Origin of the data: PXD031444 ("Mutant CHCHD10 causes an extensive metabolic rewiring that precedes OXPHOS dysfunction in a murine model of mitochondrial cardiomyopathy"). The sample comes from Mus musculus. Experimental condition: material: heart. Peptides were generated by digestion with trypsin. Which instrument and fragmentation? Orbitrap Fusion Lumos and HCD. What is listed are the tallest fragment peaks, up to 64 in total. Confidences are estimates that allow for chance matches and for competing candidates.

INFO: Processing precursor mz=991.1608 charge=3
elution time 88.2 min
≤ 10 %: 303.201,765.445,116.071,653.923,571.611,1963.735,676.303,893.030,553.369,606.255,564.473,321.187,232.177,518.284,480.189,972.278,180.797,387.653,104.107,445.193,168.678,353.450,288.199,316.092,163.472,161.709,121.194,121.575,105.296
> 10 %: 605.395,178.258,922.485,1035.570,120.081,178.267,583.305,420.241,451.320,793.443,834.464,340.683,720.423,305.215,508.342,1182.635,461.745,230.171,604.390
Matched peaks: {"y1 +K[+304.2071]": 451.320, "y2 +G": 508.342, "y3 +P": 605.395, "y3²⁺": 303.201, "y4 +D": 720.423, "y5 +N": 834.464, "b1 +[+304.2071]-D": 420.241, "b2 +Y": 583.305, "b4 +PL": 793.443, "b5 +E": 922.485, "b6 +L": 1035.570, "b7 +F": 1182.635, "a4": 765.445, "Imm-F": 120.081, "intact tag": 305.215}
Top hit: [+304.2071]-DYPLELFM[+15.9949]SQC[+57.0215]YGNVNDPGK[+304.2071] (confidence 0.90)
Theoretical neutral mass: 2970.4389 Da; Intensity explained: 55%; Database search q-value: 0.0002; From protein: 2-oxoisovalerate dehydrogenase subunit alpha, mitochondrial (Bckdha, P50136); Position in protein: 165-184; Stretches of unproven order: P3-L4, M8-V15